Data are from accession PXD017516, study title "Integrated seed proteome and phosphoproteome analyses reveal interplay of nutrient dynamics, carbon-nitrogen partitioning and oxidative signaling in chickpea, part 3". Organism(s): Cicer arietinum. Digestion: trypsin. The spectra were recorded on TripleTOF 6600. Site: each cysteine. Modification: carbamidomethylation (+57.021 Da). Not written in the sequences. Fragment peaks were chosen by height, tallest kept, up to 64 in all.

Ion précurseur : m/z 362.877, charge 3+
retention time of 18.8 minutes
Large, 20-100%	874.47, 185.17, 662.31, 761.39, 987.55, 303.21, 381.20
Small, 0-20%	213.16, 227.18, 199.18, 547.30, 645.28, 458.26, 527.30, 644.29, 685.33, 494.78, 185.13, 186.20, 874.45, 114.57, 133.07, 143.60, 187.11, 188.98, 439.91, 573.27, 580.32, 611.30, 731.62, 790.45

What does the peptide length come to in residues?
The peptide has 9 residues.

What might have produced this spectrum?
- VIIVDEDKR (confidence 99%)

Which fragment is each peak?
303.21  y2+
662.31  y5+
761.39  y6+
381.20  y6++
874.45  y7+
987.55  y8+
213.16  b2+
143.60  y2-NH3++
644.29  y5-H2O+
645.28  y5-NH3+
185.17  a2+
199.18  int II-CO
227.18  int II

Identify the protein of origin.
Uncharacterized protein LOC101500009 isoform X1 (LOC101500009, A0A1S2YCD0), residues 168 to 176.